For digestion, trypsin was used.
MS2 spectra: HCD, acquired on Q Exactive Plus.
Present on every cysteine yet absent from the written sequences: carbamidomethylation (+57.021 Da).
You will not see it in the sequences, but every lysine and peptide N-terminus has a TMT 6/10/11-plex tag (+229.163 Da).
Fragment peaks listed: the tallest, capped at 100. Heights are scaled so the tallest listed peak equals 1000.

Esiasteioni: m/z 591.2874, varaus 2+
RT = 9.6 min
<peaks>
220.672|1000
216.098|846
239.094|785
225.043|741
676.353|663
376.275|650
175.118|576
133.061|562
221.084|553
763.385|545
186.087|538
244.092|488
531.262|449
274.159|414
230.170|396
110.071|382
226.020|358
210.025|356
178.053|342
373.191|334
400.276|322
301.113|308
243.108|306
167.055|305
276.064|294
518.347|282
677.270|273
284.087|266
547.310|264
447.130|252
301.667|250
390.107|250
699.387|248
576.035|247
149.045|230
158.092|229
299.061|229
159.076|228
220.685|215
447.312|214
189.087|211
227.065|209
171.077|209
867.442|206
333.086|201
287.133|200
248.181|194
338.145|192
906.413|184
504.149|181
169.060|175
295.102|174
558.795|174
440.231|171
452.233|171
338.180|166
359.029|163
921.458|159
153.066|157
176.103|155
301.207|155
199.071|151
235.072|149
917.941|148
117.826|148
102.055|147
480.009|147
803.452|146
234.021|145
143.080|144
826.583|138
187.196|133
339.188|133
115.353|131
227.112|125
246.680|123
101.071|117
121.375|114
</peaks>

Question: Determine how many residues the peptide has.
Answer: 9 amino acid residues.

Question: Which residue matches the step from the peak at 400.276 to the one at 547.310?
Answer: The difference is 147.034, which corresponds to methionine (M) with oxidation, residue mass 147.035.

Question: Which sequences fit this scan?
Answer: AVM(+15.99)ESTGQN
Conf.: very strong

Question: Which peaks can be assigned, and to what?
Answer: y1 at 133.061 | b1 at 301.207 | b2 at 400.276 | b3 at 547.310 | b4 at 676.353 | b5 at 763.385 | b7 at 921.458 | y2-H2O at 243.108 | y2-NH3 at 244.092 | y3-NH3 at 301.113 | b5-CH4SO at 699.387 | imm Q at 101.071 | imm E at 102.055 | cleaved tag at 230.170